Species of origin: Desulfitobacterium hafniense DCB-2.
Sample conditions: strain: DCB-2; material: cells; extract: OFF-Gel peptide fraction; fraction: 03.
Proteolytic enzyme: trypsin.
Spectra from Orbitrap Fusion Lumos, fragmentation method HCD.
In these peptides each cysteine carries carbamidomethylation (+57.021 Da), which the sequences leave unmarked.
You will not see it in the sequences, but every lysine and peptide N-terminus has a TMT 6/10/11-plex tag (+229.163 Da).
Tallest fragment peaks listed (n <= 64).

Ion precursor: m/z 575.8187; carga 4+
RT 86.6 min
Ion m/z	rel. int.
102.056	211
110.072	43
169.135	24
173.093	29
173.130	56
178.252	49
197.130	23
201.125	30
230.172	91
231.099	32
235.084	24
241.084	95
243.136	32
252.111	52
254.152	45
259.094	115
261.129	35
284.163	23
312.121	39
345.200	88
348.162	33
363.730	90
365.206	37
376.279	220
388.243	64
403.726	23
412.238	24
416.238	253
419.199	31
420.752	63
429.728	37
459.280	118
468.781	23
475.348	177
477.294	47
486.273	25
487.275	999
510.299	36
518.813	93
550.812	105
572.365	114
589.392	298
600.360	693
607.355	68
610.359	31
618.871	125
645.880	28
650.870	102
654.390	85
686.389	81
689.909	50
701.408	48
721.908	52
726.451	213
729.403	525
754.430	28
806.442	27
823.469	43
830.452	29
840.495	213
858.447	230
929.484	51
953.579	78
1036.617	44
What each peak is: 376.28 (y(1)) | 475.35 (y(2)) | 589.39 (y(3)) | 726.45 (y(4)) | 363.73 (y(4)^2) | 840.50 (y(5)) | 420.75 (y(5)^2) | 953.58 (y(6)) | 477.29 (y(6)^2) | 550.81 (y(7)^2) | 607.36 (y(8)^2) | 650.87 (y(9)^2) | 686.39 (y(10)^2) | 721.91 (y(11)^2) | 345.20 (b(1)) | 416.24 (b(2)) | 487.28 (b(3)) | 600.36 (b(4)) | 729.40 (b(5)) | 858.45 (b(6)) | 929.48 (b(7)) | 572.37 (y(3)-NH3) | 823.47 (y(5)-NH3) | 412.24 (y(5)-NH3^2) | 468.78 (y(6)-NH3^2) | 1036.62 (y(7)-CH4SO) | 518.81 (y(7)-CH4SO^2) | 618.87 (y(9)-CH4SO^2) | 654.39 (y(10)-CH4SO^2) | 689.91 (y(11)-CH4SO^2) | 388.24 (a(2)) | 459.28 (a(3)) | 701.41 (a(5)) | 830.45 (a(6)) | 173.13 (internal SL-CO) | 201.13 (internal SL) | 231.10 (internal EE-CO) | 241.08 (internal EE-H2O) | 243.14 (internal IE) | 252.11 (internal NH) | 259.09 (internal EE) | 261.13 (internal LM[Oxidation]) | 348.16 (internal SLM[Oxidation]) | 419.20 (internal ASLM[Oxidation]) | 102.06 (immonium E) | 110.07 (immonium H) | 230.17 (tag ion)
Peptide matches: {"DAAIEEAASLM[Oxidation]INHNVK": "99%"}
Modifications: oxidation on M11; Chemical formula: C93[13C]8H168N24[15N]2O32S; Precursor mass error: +9.1 ppm; Matched intensity: 92%; Measured neutral mass: 2299.246 Da; Stretches of unproven order: none